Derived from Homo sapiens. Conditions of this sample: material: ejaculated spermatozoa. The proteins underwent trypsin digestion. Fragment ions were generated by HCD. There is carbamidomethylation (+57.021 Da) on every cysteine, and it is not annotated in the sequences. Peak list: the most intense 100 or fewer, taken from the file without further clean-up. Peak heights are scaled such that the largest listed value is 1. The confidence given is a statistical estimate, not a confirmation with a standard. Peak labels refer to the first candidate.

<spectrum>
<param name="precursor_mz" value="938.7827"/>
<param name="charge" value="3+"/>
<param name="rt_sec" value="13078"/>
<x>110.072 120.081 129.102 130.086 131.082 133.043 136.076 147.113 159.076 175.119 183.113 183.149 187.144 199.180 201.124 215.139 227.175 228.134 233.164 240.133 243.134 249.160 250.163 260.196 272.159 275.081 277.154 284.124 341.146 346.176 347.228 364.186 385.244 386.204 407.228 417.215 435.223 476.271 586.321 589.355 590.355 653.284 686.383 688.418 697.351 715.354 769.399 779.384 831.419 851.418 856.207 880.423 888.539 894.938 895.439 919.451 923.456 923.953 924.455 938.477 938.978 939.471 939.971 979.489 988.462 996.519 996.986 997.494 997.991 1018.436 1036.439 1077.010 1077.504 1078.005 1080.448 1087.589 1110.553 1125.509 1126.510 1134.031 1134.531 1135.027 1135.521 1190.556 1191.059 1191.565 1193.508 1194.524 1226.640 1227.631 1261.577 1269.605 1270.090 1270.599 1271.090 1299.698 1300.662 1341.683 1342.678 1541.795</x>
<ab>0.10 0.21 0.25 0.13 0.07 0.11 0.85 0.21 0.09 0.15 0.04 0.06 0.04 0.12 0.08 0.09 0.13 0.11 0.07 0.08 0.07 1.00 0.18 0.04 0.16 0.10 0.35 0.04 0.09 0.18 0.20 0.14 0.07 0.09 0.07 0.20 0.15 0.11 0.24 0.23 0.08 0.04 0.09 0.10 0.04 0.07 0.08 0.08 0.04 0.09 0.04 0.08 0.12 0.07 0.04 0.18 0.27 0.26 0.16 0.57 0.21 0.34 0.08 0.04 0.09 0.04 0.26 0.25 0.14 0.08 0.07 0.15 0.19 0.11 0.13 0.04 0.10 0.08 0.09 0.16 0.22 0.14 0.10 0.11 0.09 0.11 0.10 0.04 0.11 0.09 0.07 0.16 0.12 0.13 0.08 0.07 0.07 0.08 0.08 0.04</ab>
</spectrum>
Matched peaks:
* 147.113 = y1
* 260.196 = y2
* 347.228 = y3
* 476.271 = y4
* 589.355 = y5
* 688.418 = y6
* 888.539 = y8
* 1341.683 = y12
* 851.418 = y15++
* 894.938 = y16++
* 923.456 = y17++
* 996.986 = y18++
* 1077.010 = y19++
* 1134.031 = y20++
* 1190.556 = y21++
* 1269.605 = y23++
* 277.154 = b2
* 364.186 = b3
* 435.223 = b4
* 129.102 = y1-H2O
* 130.086 = y1-NH3
* 988.462 = y18-NH3++
* 1125.509 = y20-NH3++
* 346.176 = b3-H2O
* 417.215 = b4-H2O
* 249.160 = a2
* 407.228 = a4
* 131.082 = int. SA-CO
* 159.076 = int. SA
* 183.113 = int. IS-H2O
* 201.124 = int. IS
* 215.139 = int. LE-CO
* 228.134 = int. LN
* 243.134 = int. LE
* 272.159 = int. ISA
* 275.081 = int. NC
* 385.244 = int. ISAL
* 386.204 = int. SALN
* 110.072 = immonium H
* 120.081 = immonium F
* 133.043 = immonium C(cam)
* 136.076 = immonium Y
* 250.163 = a2 isotope
* 590.355 = y5 isotope
* 895.439 = y16++ isotope
* 923.953 = y17++ isotope
* 924.455 = y17++ 2nd isotope
* 997.494 = y18++ isotope
* 997.991 = y18++ 2nd isotope
* 1077.504 = y19++ isotope
* 1078.005 = y19++ 2nd isotope
* 1134.531 = y20++ isotope
* 1135.027 = y20++ 2nd isotope
* 1135.521 = y20++ 3rd isotope
* 1191.059 = y21++ isotope
* 1191.565 = y21++ 2nd isotope
* 1342.678 = y12 isotope
Putative peptide: YISALNCFGSCSLDSNHSLVLESLK (high)
Calculated mass: 2813.3364 Da; Explained intensity: 68%; Species: Homo sapiens; Stretches of unproven order: Y1-I2, C11-L13, D14-H17, S18-L19